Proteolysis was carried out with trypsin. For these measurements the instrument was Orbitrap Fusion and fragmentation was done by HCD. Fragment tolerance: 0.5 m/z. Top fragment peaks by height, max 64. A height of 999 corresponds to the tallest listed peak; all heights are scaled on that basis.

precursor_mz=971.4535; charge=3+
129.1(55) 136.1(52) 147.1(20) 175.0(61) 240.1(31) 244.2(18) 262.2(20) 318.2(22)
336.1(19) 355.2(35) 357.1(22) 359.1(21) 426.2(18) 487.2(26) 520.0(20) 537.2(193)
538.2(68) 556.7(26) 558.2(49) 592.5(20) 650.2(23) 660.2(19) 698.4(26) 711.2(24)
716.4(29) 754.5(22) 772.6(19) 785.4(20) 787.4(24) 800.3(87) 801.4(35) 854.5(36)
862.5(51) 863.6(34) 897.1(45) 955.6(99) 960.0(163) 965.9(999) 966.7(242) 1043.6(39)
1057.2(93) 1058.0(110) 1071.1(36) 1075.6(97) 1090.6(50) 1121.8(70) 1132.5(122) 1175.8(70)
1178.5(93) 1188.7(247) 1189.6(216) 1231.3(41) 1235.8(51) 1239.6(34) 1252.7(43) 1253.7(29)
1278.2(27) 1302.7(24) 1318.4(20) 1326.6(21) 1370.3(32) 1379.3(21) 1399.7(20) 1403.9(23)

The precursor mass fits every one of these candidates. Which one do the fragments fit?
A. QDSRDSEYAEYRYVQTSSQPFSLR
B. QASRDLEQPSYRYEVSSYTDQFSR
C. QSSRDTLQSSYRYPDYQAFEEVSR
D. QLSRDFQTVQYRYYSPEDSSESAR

B - QASRDLEQPSYRYEVSSYTDQFSR. Matched fragment ions of the b and y series: 4 for A, 20 for B, 6 for C and 4 for D.

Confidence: 99%
Marked peaks:
mz,ion
136.1,imm(Y)
175.0,y1
262.2,y2
537.2,y4
538.2,y4 isotope
556.7,b10++
558.2,b5
716.4,b12++
800.3,b7
801.4,b7 isotope
862.5,b14++
955.6,b16++
1057.2,y17++
1090.6,y9
1178.5,y19++
1188.7,b20++
1189.6,y10
1235.8,y20++
1252.7,b21++